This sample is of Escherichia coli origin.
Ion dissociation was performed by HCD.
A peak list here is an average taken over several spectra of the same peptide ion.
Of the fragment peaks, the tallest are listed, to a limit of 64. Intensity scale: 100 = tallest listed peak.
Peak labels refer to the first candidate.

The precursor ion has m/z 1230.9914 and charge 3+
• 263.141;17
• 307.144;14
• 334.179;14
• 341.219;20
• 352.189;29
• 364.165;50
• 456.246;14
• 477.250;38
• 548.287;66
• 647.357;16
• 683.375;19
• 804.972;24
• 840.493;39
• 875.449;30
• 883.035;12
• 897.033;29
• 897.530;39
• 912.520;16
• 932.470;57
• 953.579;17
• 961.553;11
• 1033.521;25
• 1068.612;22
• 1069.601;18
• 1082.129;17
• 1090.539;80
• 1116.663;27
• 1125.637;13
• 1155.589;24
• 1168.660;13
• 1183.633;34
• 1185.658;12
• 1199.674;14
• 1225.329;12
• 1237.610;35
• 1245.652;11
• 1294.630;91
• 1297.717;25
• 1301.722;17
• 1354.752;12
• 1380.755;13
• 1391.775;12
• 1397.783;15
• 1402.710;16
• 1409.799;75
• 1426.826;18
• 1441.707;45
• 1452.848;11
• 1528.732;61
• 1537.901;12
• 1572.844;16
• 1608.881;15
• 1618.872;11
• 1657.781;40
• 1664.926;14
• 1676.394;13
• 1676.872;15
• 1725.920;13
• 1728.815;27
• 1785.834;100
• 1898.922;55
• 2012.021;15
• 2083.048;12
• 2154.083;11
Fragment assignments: 1785.834 is y18, 1294.630 is y13, 1090.539 is y11, 1409.799 is b14, 548.287 is y5, 1528.732 is y15, 932.470 is y9, 1898.922 is y19, 364.165 is y3, 1441.707 is y14, 1657.781 is y16, 897.530 is b18²⁺ M+1, 840.493 is b17²⁺, 477.250 is y4, 1237.610 is y12, 1183.633 is b12, 875.449 is y8, 897.033 is b18²⁺, 1728.815 is y17, 1033.521 is y10, 804.972 is b16²⁺, 1068.612 is b11, 341.219 is b3, 683.375 is b7, 1069.601 is b11 M+1, 1082.129 is b22²⁺, 953.579 is b19²⁺, 647.357 is y6, 912.520 is b9, 2012.021 is y20, 456.246 is b4, 307.144 is y2, 1125.637 is b23²⁺, 1225.329 is p-NH3³⁺, 2083.048 is y21, 1537.901 is b15, 2154.083 is y22
Proposed peptide: LQVDGGLKTGVDIIKAAILGAESFGFGTGPMVALGC[+57.0215]K
Conf.: firm
Modified residues: carbamidomethylation on C36; Formula: C165H272N42O49S2; Monoisotopic mass: 3689.9525 Da; Intensity explained: 75%; Protein's organism: Escherichia coli; Order not shown by the fragments: L1-V3, G5-L7, K8-T9, G10-V11, P30-M31, C36-K37